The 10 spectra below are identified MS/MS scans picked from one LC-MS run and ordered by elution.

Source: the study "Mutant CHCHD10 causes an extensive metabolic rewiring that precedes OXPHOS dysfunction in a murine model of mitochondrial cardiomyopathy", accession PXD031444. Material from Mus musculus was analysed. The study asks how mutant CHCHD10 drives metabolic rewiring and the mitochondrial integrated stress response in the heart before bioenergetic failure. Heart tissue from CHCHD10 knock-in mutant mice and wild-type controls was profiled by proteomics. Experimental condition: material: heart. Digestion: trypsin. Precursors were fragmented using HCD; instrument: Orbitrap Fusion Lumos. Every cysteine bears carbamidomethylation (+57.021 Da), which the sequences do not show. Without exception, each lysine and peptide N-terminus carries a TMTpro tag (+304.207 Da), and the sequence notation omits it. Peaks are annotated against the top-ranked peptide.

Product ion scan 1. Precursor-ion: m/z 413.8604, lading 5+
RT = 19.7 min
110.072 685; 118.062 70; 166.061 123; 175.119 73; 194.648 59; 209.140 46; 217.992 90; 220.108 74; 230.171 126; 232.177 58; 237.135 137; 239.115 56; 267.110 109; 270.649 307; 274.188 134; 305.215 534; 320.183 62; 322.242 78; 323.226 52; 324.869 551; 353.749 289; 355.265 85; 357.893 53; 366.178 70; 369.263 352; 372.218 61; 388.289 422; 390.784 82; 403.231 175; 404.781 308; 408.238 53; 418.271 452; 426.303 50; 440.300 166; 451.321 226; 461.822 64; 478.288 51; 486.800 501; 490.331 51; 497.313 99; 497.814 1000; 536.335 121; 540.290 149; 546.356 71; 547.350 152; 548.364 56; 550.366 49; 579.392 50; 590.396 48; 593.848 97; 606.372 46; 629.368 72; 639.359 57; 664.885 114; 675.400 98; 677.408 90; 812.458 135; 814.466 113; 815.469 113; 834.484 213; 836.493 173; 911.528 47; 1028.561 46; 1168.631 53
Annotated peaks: 451.321 (y_1 +K); 353.749 (y_3++ +VR); 418.271 (y_4++ +E); 486.800 (y_5++ +H); 324.869 (y_5+++); 536.335 (y_6++ +V); 357.893 (y_6+++); 593.848 (y_7++ +D); 629.368 (y_8++ +A); 664.885 (y_9++ +A); 369.263 (b_1++ +K); 404.781 (b_2++ +A); 440.300 (b_3++ +A); 497.814 (b_4++ +D); 547.350 (b_5++ +V); 590.396 (y_2-NH3); 478.288 (y_5-NH3++); 209.140 (internal VH-CO); 237.135 (internal VH); 239.115 (internal HE-CO); 267.110 (internal HE); 366.178 (internal VHE); 110.072 (H immonium); 305.215 (tag ion)
Sequence: KAADVHEVRK [almost certain]
Formula: C73[13C]21H160N20[15N]6O24
Protein: Pyruvate kinase PKM (Pkm, P52480)

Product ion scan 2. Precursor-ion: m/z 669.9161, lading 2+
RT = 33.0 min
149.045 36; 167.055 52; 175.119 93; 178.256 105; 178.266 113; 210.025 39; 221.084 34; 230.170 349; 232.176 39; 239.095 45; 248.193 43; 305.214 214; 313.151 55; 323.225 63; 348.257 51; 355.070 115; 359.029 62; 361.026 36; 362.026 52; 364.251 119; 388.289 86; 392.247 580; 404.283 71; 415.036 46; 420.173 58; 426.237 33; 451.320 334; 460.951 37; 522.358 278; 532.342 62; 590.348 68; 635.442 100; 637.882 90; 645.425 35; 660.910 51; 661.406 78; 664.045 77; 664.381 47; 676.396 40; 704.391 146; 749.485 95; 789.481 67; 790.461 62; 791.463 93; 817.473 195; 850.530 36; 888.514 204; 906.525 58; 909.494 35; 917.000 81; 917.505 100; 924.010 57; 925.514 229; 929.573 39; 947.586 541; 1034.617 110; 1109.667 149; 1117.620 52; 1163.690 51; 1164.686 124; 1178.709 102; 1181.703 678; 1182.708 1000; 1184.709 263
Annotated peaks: 451.320 (y_1 +K); 522.358 (y_2 +A); 635.442 (y_3 +L); 749.485 (y_4 +N); 850.530 (y_5 +T); 947.586 (y_6 +P); 392.247 (b_1 +S); 590.348 (b_3 +PT); 704.391 (b_4 +N); 817.473 (b_5 +L); 888.514 (b_6 +A); 929.573 (y_6-H2O); 364.251 (a_1); 676.396 (a_4); 789.481 (a_5); 660.910 (p-H2O++); 661.406 (p-NH3++); 313.151 (internal PTN); 426.237 (internal PTNL); 305.214 (tag ion)
Sequence: SPTNLAK [almost certain]
Formula: C47[13C]14H105N11[15N]4O17

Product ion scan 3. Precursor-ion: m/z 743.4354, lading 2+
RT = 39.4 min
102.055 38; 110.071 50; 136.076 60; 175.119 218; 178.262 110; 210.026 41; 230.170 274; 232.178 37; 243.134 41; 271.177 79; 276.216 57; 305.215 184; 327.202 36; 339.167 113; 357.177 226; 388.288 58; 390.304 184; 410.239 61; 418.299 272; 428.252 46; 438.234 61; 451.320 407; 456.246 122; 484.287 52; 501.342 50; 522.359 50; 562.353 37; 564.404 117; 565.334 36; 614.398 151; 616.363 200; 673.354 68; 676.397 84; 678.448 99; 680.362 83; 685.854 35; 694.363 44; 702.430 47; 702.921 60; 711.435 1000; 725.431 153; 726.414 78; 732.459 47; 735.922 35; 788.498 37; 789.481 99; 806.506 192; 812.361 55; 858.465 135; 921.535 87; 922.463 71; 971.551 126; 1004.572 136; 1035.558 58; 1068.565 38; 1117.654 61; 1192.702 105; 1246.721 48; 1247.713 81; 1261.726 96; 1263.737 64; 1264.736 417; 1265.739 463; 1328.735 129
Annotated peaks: 451.320 (y_1 +K); 564.404 (y_2 +L); 678.448 (y_3 +N); 806.506 (y_4 +Q); 921.535 (y_5 +D); 1068.565 (y_6 +M[+15.9949]); 418.299 (b_1 +L); 565.334 (b_2 +M[+15.9949]); 680.362 (b_3 +D); 922.463 (b_5 +QN); 788.498 (y_4-H2O); 789.481 (y_4-NH3); 1004.572 (y_6-CH4SO); 616.363 (b_3-CH4SO); 858.465 (b_5-CH4SO); 971.551 (b_6-CH4SO); 390.304 (a_1); 711.435 (p-CH4SO++); 305.215 (tag ion)
Sequence: LM[+15.9949]DQNLK [almost certain]
Formula: C52[13C]14H114N12[15N]4O19S

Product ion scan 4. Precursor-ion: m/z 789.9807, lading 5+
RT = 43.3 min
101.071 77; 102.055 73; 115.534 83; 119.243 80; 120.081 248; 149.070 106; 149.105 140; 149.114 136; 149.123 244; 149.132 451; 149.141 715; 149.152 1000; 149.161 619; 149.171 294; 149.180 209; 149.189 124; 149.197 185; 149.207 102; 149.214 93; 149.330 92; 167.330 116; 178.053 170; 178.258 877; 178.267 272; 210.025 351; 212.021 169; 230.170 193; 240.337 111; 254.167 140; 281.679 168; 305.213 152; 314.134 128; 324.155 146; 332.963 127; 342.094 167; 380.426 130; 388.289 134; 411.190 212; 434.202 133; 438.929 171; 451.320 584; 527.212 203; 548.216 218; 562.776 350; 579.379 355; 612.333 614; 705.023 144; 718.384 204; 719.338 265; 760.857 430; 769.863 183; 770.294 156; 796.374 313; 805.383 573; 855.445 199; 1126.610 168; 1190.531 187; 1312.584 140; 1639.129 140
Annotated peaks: 451.320 (y_1 +K); 579.379 (y_2 +Q); 1126.610 (y_7); 612.333 (y_8++ +P); 718.384 (b_3 +EFH); 855.445 (b_4 +H); 562.776 (b_7++ +GPD); 719.338 (b_10++ +PTD); 769.863 (b_11++ +T); 805.383 (b_12++ +A); 281.679 (y_2-NH3++); 760.857 (b_11-H2O++); 796.374 (b_12-H2O++); 314.134 (internal DPT); 324.155 (internal PPE); 411.190 (internal PDPT); 527.212 (internal PGEQD); 101.071 (Q immonium); 102.055 (E immonium); 120.081 (F immonium); 305.213 (tag ion)
Sequence: EFHHGPDPTDTAPGEQDQDVASSPPESSFQK [highly likely]
Formula: C158[13C]14H255N41[15N]4O61
Protein: Endoplasmic reticulum resident protein 44 (Erp44, Q9D1Q6)

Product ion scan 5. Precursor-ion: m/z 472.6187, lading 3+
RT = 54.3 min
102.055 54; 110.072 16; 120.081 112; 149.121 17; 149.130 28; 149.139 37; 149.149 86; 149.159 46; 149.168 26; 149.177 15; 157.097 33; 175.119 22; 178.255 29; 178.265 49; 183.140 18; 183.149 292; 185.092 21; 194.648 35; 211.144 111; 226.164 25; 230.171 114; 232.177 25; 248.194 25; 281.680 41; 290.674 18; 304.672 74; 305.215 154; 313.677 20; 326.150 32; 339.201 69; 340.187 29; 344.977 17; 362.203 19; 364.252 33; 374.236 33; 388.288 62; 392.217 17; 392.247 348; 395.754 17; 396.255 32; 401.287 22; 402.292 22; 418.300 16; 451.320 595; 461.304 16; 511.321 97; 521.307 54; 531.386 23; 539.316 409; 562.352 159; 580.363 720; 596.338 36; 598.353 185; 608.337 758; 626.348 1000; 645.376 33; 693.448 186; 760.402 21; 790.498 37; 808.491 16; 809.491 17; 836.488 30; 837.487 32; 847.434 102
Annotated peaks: 451.320 (y_1 +K); 226.164 (y_1++); 580.363 (y_2 +E); 693.448 (y_3 +L); 790.498 (y_4 +P); 395.754 (y_4++); 392.247 (b_1 +S); 539.316 (b_2 +F); 626.348 (b_3 +S); 836.488 (b_5 +PL); 562.352 (y_2-H2O); 281.680 (y_2-H2O++); 521.307 (b_2-H2O); 608.337 (b_3-H2O); 364.252 (a_1); 511.321 (a_2); 598.353 (a_3); 808.491 (a_5); 157.097 (internal SP-CO); 183.149 (internal PL-CO); 185.092 (internal SP); 211.144 (internal PL); 340.187 (internal PLE); 102.055 (E immonium); 120.081 (F immonium); 305.215 (tag ion); 809.491 (a_5 isotope); 837.487 (b_5 isotope)
Sequence: SFSPLEK [almost certain]
Formula: C53[13C]14H108N10[15N]4O18
Protein: Sarcalumenin (Srl, Q7TQ48)

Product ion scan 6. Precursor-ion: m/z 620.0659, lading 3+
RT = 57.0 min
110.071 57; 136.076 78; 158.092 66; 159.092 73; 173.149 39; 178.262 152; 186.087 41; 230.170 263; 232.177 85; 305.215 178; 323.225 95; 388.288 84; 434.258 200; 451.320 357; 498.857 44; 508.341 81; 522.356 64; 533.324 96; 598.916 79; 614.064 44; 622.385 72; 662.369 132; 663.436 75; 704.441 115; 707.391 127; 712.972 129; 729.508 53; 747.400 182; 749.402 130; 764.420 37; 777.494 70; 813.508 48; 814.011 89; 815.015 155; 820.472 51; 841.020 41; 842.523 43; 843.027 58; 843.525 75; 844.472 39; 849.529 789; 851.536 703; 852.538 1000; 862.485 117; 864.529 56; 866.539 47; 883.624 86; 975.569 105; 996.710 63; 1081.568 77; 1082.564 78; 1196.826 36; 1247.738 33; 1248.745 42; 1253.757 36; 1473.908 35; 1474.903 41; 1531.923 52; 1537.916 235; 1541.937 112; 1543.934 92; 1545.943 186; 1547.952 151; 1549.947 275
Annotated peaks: 451.320 (y_1 +K); 883.624 (y_2 +K); 996.710 (y_3 +L); 498.857 (y_3++); 1196.826 (y_5 +SI); 598.916 (y_5++); 663.436 (y_6++ +E); 712.972 (y_7++ +V); 434.258 (b_1 +E); 533.324 (b_2 +V); 662.369 (b_3 +E); 749.402 (b_4 +S); 862.485 (b_5 +I); 975.569 (b_6 +L); 704.441 (b_7++ +K); 844.472 (b_5-H2O); 614.064 (p-H2O+++); 305.215 (tag ion)
Sequence: EVESILKK [almost certain]
Formula: C66[13C]21H151N13[15N]6O23
Protein: BCL2/adenovirus E1B 19 kDa protein-interacting protein 3 (Bnip3, O55003)

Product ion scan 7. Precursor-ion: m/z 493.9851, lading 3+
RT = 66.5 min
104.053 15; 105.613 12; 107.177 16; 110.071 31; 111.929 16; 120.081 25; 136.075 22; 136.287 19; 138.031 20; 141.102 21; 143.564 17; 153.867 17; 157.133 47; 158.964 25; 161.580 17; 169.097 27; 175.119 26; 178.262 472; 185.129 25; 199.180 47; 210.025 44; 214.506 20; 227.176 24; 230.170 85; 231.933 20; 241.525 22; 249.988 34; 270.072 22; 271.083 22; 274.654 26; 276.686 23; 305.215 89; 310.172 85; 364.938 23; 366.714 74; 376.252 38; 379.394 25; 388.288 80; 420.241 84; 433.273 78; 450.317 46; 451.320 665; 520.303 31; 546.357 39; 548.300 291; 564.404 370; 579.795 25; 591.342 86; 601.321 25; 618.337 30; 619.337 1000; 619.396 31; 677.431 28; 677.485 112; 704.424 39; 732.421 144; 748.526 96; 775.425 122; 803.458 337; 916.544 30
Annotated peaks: 451.320 (y_1 +K); 564.404 (y_2 +L); 677.485 (y_3 +L); 748.526 (y_4 +A); 420.241 (b_1 +D); 548.300 (b_2 +Q); 619.337 (b_3 +A); 732.421 (b_4 +I); 803.458 (b_5 +A); 916.544 (b_6 +L); 601.321 (b_3-H2O); 520.303 (a_2); 591.342 (a_3); 704.424 (a_4); 157.133 (internal AI-CO); 185.129 (internal AI); 199.180 (internal LL-CO); 227.176 (internal LL); 305.215 (tag ion)
Sequence: DQAIALLK [almost certain]
Formula: C55[13C]14H120N12[15N]4O18
Protein: Tensin-2 (Tns2, Q8CGB6)

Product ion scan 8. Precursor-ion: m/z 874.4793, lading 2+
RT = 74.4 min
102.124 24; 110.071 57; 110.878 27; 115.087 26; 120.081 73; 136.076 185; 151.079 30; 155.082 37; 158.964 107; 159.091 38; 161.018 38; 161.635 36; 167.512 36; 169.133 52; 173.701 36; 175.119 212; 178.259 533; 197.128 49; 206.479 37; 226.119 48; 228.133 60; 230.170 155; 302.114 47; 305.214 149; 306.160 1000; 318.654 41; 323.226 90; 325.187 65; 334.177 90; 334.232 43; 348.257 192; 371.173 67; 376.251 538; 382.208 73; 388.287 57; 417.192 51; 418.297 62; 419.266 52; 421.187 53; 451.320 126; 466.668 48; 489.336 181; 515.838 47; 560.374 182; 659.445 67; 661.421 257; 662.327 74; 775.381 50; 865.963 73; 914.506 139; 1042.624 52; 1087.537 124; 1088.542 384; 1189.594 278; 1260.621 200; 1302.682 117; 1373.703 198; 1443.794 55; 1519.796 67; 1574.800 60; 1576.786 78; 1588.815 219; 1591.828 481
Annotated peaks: 175.119 (y_1 +R); 306.160 (y_2 +M); 421.187 (y_3 +D); 1087.537 (y_9); 376.251 (b_1 +A); 489.336 (b_2 +I); 560.374 (b_3 +A); 661.421 (b_4 +T); 1042.624 (b_8); 348.257 (a_1); 865.963 (p-NH3++); 325.187 (internal PVQ); 382.208 (internal PVQG); 159.091 (W immonium); 305.214 (tag ion)
Sequence: AIATPVQGVWDMR [almost certain]
Formula: C72[13C]7H127N19[15N]2O21S
Protein: Protein argonaute-2 (Ago2, Q8CJG0)

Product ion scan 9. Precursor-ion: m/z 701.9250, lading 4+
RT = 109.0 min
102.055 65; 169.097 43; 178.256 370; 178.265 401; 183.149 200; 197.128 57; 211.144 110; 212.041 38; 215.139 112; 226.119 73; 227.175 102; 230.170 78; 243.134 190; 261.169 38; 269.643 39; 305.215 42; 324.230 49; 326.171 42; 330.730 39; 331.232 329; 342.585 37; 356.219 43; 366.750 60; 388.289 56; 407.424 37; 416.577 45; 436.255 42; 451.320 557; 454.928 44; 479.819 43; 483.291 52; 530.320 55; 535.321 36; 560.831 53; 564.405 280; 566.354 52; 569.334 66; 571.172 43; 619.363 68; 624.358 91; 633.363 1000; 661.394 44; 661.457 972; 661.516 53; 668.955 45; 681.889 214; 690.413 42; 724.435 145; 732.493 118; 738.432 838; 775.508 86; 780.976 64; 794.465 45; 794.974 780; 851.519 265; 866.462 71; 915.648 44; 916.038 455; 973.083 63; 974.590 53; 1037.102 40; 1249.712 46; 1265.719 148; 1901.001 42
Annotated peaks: 451.320 (y_1 +K); 564.405 (y_2 +L); 661.457 (y_3 +P); 331.232 (y_3++); 732.493 (y_4 +A); 366.750 (y_4++); 569.334 (b_7++); 1265.719 (b_8 +Q); 633.363 (b_8++); 681.889 (b_9++ +P); 738.432 (b_10++ +I); 794.974 (b_11++ +L); 851.519 (b_12++ +L); 916.038 (b_13++ +E); 1037.102 (b_15++ +LE); 624.358 (b_8-H2O++); 169.097 (internal AP); 183.149 (internal PI-CO); 211.144 (internal PI); 215.139 (internal EI-CO); 226.119 (internal QP); 227.175 (internal IL); 243.134 (internal EI); 324.230 (internal PIL); 356.219 (internal LLE); 566.354 (internal PILLE); 102.055 (E immonium); 305.215 (tag ion)
Sequence: SREIFLSQPILLELEAPLK [almost certain]
Formula: C118[13C]14H220N26[15N]4O35

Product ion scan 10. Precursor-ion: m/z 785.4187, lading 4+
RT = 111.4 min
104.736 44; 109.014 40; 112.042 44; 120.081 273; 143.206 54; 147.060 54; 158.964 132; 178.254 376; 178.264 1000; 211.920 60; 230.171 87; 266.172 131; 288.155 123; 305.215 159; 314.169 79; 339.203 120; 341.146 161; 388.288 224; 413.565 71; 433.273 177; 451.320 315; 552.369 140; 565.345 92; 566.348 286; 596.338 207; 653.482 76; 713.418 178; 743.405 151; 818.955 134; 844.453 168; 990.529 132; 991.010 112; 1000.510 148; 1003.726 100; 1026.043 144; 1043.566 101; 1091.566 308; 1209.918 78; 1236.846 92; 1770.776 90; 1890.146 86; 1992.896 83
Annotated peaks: 451.320 (y_1 +K); 566.348 (y_2 +D); 713.418 (y_3 +F); 844.453 (y_4 +M); 433.273 (b_1 +Q); 596.338 (b_2 +Y); 743.405 (b_3 +F); 1000.510 (b_5 +EQ); 818.955 (b_8++ +FGK); 990.529 (b_11++ +VED); 1026.043 (b_12++ +A); 1091.566 (b_13++ +M); 120.081 (F immonium); 305.215 (tag ion)
Sequence: QYFEQFGKVEDAMLMFDK [almost certain]
Formula: C126[13C]21H223N25[15N]6O39S2